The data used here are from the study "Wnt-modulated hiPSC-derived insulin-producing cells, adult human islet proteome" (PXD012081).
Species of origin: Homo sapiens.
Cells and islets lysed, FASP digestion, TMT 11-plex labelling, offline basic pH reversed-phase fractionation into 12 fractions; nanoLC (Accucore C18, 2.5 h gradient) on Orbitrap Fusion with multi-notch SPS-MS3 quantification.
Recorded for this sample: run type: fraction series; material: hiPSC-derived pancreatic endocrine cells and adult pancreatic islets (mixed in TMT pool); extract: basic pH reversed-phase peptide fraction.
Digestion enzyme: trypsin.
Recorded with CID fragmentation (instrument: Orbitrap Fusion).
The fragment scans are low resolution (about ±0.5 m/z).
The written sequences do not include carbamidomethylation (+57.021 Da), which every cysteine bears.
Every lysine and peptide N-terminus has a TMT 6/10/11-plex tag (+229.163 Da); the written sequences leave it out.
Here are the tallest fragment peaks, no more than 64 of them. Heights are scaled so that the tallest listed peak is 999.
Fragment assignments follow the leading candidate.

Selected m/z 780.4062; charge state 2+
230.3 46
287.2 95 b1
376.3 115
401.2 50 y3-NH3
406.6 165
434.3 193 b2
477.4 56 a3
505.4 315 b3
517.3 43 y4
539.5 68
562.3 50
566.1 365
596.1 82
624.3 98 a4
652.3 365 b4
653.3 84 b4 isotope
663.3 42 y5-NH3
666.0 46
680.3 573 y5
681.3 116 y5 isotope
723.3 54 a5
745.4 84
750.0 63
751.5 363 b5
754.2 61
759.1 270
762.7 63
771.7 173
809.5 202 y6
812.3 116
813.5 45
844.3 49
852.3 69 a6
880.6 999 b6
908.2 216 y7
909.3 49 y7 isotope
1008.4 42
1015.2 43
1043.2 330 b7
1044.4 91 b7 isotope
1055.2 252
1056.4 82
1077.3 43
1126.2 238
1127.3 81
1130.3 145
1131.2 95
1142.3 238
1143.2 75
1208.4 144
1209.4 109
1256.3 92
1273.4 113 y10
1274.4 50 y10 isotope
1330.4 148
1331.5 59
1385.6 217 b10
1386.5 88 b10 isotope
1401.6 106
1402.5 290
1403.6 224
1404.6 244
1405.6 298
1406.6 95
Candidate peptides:
1) GFAFVQ[Deamidated]YVNER | 99%
Mods: deamidation on Q6
Theoretical neutral mass: 1558.7983 Da
Precursor error: -0.3 ppm
Share of listed intensity explained: 49%
Bonds covered: 8 of 10
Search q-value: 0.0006
Source protein: Heterogeneous nuclear ribonucleoproteins C1/C2 (HNRNPC, P07910)
Protein's organism: Homo sapiens
Residues whose order the peaks leave open: V8-E10